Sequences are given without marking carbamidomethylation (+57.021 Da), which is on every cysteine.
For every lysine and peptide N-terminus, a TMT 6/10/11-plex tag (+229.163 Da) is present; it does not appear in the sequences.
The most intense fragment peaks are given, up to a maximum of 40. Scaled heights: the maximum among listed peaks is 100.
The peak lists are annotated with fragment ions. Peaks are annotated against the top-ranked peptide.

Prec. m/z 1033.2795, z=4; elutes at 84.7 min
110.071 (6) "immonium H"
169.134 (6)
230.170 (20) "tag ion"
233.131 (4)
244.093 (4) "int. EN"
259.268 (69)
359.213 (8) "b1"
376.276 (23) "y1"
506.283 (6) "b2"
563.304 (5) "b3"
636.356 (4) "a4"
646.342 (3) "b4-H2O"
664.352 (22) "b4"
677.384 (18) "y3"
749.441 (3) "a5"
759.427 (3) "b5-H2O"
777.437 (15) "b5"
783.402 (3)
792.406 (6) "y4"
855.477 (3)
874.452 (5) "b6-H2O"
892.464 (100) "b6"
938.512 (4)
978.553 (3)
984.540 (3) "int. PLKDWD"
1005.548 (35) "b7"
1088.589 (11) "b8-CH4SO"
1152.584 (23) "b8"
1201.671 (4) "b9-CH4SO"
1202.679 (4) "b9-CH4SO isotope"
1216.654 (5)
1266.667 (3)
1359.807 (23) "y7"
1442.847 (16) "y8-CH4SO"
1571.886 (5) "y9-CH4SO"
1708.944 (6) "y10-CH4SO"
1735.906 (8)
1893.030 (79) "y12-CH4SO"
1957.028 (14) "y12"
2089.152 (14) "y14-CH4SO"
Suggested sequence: EFGTLDIM(+15.99)INNAGLENPVPSHEM(+15.99)PLKDWDK, 0.90
Mods: oxidation on M8 and oxidation on M23; Precursor mass error: -5.3 ppm; Explained intensity: 82%; Bonds covered: 13 of 29; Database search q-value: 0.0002; Taxon: Bacillus subtilis; Measured neutral mass: 4129.089 Da

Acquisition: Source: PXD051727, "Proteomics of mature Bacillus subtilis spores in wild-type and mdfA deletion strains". Taxon: Bacillus subtilis PY79. Sample details: strain: PY79; material: mature spores; extract: high pH reversed-phase peptide fraction; fraction: 4. Proteolysis was carried out with trypsin. Source instrument: Orbitrap Fusion.